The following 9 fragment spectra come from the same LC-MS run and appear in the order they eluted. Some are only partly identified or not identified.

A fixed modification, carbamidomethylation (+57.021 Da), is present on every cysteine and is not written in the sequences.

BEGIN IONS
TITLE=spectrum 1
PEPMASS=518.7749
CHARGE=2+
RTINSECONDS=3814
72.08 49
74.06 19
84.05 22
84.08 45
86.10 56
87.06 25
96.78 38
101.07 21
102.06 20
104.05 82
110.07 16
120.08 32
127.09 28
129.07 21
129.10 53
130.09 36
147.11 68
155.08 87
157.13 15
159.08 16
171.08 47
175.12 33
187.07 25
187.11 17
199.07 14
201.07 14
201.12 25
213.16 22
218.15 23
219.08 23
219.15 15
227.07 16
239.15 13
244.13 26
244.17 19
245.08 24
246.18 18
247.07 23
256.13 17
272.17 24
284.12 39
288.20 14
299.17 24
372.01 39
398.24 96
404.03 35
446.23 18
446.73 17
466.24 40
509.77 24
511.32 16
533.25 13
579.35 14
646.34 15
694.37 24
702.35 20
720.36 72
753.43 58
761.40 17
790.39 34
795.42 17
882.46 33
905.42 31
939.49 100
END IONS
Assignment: PGEGGQLPGPK
ID confidence: very strong
Mass error: +0.3 ppm
Peak assignments:
84.05 Imm-E-H2O
84.08 Imm-K-NH3
86.10 Imm-L/I
101.07 Imm-Q
102.06 Imm-E
127.09 a2
129.10 y1-H2O
130.09 y1-NH3
147.11 y1
155.08 b2
244.17 y2
256.13 a3
284.12 b3
299.17 int(GQL)
398.24 y4
509.77 parent-H2O^2
511.32 y5
753.43 y8
882.46 y9
939.49 y10

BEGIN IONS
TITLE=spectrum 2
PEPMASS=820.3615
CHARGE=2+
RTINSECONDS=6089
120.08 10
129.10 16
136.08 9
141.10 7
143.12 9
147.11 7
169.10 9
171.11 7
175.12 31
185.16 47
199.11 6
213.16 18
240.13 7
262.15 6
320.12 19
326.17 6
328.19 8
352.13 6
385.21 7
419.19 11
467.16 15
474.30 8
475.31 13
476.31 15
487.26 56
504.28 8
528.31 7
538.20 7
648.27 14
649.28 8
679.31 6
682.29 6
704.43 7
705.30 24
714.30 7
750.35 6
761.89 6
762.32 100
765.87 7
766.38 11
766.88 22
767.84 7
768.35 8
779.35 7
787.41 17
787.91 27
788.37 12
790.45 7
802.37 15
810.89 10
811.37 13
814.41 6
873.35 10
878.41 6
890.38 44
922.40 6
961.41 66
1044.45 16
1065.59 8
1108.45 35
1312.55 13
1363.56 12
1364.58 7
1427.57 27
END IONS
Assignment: VIDGFM(ox)AQGGCPN(deam)TR
ID confidence: very weak
Peak assignments:
120.08 Imm-F
175.12 y1
185.16 a2
213.16 b2
320.12 int(DGF)
328.19 b3
352.13 int(GFM(ox))
385.21 b4
467.16 int(DGFM(ox))
648.27 y5
679.31 b6
705.30 y6
750.35 b7
762.32 y7
811.37 parent-H2O^2
814.41 b8-CH4SO
873.35 y8-NH3
878.41 b8
890.38 y8
961.41 y9
1044.45 y10-CH4SO
1108.45 y10
1312.55 y12
1363.56 y13-CH4SO
1427.57 y13

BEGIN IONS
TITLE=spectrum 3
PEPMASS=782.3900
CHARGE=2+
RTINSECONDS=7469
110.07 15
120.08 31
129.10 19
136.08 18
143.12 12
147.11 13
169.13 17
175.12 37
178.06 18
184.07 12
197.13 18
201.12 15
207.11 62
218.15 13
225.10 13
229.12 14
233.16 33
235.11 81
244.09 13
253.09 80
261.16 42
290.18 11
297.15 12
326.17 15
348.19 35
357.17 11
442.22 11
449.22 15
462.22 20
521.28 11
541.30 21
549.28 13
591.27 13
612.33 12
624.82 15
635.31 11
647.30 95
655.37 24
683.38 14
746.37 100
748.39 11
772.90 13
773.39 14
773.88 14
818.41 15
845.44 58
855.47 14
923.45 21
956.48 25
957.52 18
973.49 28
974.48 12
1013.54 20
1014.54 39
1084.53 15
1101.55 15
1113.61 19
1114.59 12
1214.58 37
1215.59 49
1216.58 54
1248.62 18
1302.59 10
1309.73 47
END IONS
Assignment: no reliable match

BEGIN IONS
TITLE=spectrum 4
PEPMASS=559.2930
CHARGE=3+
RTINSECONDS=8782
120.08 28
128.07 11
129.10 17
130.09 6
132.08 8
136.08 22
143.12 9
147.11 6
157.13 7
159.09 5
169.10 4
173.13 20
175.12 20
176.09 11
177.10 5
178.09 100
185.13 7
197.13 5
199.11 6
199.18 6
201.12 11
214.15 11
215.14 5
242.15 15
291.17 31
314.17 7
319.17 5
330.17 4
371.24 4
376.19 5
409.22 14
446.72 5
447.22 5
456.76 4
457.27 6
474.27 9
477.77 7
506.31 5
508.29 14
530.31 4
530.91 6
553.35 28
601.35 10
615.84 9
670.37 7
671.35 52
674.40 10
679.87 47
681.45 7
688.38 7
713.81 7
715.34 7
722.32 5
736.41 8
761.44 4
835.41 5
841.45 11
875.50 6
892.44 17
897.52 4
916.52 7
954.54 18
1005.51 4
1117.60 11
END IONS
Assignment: RPYLASM(ox)GIYVFSR
ID confidence: very strong
Mass error: +1.2 ppm
Peak assignments:
120.08 Imm-F
136.08 Imm-Y
175.12 y1
409.22 y3
446.72 b8^2
447.22 b8^2 13C
508.29 y4
530.31 b4
601.35 b5
670.37 b6-H2O
671.35 y5
688.38 b6
835.41 b7
841.45 y7
892.44 b8

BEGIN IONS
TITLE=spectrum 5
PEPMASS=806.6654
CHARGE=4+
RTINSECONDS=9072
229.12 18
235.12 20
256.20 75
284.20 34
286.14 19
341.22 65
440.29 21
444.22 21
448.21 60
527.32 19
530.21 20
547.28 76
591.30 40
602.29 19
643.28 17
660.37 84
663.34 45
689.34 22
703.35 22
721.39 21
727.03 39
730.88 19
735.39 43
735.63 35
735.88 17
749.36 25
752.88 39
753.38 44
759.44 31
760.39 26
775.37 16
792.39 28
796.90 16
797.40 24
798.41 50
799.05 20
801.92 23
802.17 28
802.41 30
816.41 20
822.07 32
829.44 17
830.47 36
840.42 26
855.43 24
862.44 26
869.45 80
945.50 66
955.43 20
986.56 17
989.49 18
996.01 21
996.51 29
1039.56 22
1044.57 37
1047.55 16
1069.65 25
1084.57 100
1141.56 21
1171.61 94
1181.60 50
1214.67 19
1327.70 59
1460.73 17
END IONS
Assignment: EGVPHTVIVDNAGGHLMQHGQVDAVIVGTDR picked at isotope +2
ID confidence: strong
Peak assignments:
284.20 int(AVI)
286.14 b3
448.21 y4
547.28 y5
660.37 y6
759.44 y7
830.47 y8
855.43 b17-H2O^2
945.50 y9
1044.57 y10
1047.55 b10

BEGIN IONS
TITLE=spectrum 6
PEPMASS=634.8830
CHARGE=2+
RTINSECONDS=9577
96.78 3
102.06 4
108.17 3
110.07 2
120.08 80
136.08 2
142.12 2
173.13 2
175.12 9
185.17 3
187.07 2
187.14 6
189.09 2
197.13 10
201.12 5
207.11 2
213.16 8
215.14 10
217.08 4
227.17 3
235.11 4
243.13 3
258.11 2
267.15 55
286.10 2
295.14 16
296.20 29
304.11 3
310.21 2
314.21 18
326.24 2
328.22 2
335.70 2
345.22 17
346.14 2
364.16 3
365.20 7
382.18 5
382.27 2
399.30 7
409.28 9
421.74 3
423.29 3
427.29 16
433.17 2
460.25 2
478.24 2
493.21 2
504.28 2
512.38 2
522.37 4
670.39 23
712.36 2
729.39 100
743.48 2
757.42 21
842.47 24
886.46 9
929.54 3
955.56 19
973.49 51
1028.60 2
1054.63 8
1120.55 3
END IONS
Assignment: none found

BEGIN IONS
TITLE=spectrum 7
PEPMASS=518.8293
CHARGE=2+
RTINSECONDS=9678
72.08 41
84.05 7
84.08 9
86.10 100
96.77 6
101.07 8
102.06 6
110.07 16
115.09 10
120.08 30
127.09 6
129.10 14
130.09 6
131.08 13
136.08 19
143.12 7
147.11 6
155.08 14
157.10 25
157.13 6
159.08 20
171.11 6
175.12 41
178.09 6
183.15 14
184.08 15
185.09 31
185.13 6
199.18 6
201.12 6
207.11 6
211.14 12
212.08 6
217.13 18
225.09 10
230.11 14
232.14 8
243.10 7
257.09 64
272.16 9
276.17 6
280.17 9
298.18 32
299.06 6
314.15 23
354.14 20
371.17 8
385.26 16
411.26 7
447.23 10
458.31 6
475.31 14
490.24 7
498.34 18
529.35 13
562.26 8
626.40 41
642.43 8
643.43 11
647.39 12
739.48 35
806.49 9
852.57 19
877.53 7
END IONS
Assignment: SPLLQPLLR
ID confidence: very strong
Mass error: -0.0 ppm
Peak assignments:
84.05 Imm-Q-NH3
86.10 Imm-L/I
101.07 Imm-Q
157.10 a2
175.12 y1
185.09 b2
280.17 b3-H2O
298.18 b3
411.26 b4
475.31 y8^2
498.34 y4
626.40 y5
739.48 y6
852.57 y7

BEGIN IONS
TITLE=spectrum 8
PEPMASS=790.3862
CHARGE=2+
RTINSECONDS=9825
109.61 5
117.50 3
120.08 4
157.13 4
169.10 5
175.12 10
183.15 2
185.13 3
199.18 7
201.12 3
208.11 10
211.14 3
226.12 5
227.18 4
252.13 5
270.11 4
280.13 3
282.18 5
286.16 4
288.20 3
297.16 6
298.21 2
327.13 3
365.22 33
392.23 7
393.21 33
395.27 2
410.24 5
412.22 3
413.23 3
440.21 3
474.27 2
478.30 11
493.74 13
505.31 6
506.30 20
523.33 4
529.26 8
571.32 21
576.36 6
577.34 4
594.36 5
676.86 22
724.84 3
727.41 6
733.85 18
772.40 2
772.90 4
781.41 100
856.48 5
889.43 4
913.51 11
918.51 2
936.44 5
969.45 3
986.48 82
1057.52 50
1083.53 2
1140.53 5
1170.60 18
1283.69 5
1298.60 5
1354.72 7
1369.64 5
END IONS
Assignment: IPAGTGFGGFEEELR
ID confidence: strong
Mass error: -6.3 ppm
Peak assignments:
120.08 Imm-F
175.12 y1
183.15 a2
211.14 b2
282.18 b3
288.20 y2
440.21 y7^2
529.26 y4-NH3
724.84 y14-H2O^2
733.85 y14^2
936.44 y8
1140.53 y10
1298.60 y12
1369.64 y13

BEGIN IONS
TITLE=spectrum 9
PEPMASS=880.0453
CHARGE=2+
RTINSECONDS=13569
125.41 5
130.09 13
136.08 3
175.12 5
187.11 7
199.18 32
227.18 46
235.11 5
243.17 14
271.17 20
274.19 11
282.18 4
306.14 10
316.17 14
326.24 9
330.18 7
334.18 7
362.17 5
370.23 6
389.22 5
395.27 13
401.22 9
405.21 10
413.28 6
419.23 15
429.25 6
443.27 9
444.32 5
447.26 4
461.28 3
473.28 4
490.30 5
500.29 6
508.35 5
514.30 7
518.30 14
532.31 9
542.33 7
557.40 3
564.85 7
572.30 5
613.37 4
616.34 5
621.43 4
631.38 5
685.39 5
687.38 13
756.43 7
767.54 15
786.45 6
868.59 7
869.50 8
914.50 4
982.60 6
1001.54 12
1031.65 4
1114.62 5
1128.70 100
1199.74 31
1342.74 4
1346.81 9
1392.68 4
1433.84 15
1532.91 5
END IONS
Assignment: LLVSFAPYTPLLALLK
ID confidence: strong
Not ruled out: LIVSFAPYTPLLALLK, very weak
I/L variants: identical fragment masses.
Mass error: +3.7 ppm
Peak assignments (first sequence):
130.09 y1-NH3
136.08 Imm-Y
187.11 int(VS)
199.18 a2
227.18 b2
235.11 int(SF)
243.17 y2-NH3
306.14 int(SFA)
316.17 int(FAP)
326.24 b3
334.18 int(VSF)
362.17 int(PYT)
395.27 b4-H2O
405.21 int(VSFA)
413.28 b4
444.32 y4
447.26 int(LVSF)
508.35 int(PLLAL)
542.33 b5-H2O
557.40 y5
564.85 y10^2
613.37 b6-H2O
621.43 int(PLLALL)
631.38 b6
685.39 int(PYTPLL)
767.54 y7
868.59 y8
1031.65 y9
1128.70 y10
1199.74 y11
1346.81 y12
1433.84 y13
1532.91 y14

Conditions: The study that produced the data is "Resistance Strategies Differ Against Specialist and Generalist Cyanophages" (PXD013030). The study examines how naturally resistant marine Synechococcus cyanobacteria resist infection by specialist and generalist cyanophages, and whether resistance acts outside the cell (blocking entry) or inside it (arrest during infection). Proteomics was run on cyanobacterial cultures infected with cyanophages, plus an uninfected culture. Cleavage enzyme: trypsin. Fragmentation: HCD; instrument: Q Exactive.